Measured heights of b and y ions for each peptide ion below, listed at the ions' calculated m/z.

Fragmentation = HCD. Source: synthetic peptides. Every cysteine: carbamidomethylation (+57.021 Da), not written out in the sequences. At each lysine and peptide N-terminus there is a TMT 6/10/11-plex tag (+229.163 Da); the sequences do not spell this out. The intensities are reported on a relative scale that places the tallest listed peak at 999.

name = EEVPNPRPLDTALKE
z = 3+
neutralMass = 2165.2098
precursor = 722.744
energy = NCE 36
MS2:
• 359.213   272 <b1>
• 488.255   590 <b2>
• 505.318   182 <y2>
• 526.290   454 <b7²⁺>
• 558.329   45 <y8²⁺>
• 587.324   590 <b3>
• 618.402   136 <y3>
• 684.906   136 <y10²⁺>
• 688.872   999 <b10²⁺>
• 790.487   545 <y5>
• 798.419   272 <b5>
• 831.457   45 <b13²⁺>
• 839.988   182 <y13²⁺>
• 904.509   91 <y14²⁺>
• 905.514   91 <y6>
• 1115.651   182 <y8>

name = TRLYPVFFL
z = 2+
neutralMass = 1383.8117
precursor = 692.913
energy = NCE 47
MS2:
• 132.102   70 <y1>
• 279.170   180 <y2>
• 331.218   120 <b1>
• 382.237   330 <b4²⁺>
• 430.763   999 <b5²⁺>
• 480.297   190 <b6²⁺>
• 487.319   280 <b2>
• 553.832   30 <b7²⁺>
• 600.403   90 <b3>
• 763.466   160 <b4>
• 860.519   90 <b5>
• 959.588   100 <b6>

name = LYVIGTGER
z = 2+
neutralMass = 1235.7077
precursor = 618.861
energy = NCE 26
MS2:
• 175.119   879 <y1>
• 343.254   779 <b1>
• 361.183   40 <y3>
• 462.231   30 <y4>
• 506.318   340 <b2>
• 519.252   270 <y5>
• 605.386   509 <b3>
• 632.336   300 <y6>
• 718.470   460 <b4>
• 731.405   270 <y7>
• 775.492   170 <b5>
• 876.539   230 <b6>
• 894.468   999 <y8>
• 933.561   150 <b7>
• 1062.603   659 <b8>

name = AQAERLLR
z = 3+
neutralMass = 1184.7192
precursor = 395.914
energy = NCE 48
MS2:
• 175.119   999 <y1>
• 279.198   60 <y4²⁺>
• 288.203   280 <y2>
• 301.207   709 <b1>
• 379.238   80 <y6²⁺>
• 393.227   110 <b5²⁺>
• 401.287   330 <y3>
• 429.266   509 <b2>
• 443.267   20 <y7²⁺>
• 500.303   120 <b3>
• 629.346   70 <b4>

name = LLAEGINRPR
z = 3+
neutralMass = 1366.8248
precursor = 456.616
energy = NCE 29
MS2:
• 175.119   100 <y1>
• 214.640   20 <y3²⁺>
• 271.662   40 <y4²⁺>
• 272.172   170 <y2>
• 328.204   20 <y5²⁺>
• 343.254   170 <b1>
• 356.714   999 <y6²⁺>
• 421.236   20 <y7²⁺>
• 456.338   280 <b2>
• 513.296   170 <y9²⁺>
• 527.375   380 <b3>
• 542.316   80 <y4>
• 548.837   150 <b8²⁺>
• 597.364   120 <b9²⁺>
• 655.400   30 <y5>
• 656.418   390 <b4>
• 712.421   50 <y6>
• 713.440   410 <b5>
• 826.524   20 <b6>
• 912.501   10 <y8>
• 940.567   20 <b7>

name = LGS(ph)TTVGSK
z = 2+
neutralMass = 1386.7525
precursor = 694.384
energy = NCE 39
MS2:
• 343.254   519 <b1>
• 376.276   999 <y1>
• 400.276   360 <b2>
• 463.308   270 <y2>
• 520.329   879 <y3>
• 619.398   370 <y4>
• 720.445   180 <y5>
• 821.493   190 <y6>

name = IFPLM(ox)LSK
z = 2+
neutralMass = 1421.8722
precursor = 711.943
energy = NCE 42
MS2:
• 343.254   999 <b1>
• 376.276   270 <y1>
• 463.308   330 <y2>
• 467.286   20 <y6²⁺>
• 490.323   579 <b2>
• 576.392   220 <y3>
• 587.375   50 <b3>
• 700.460   100 <b4>
• 723.427   30 <y4>
• 847.495   20 <b5>
• 933.564   40 <y6>
• 1080.632   20 <y7>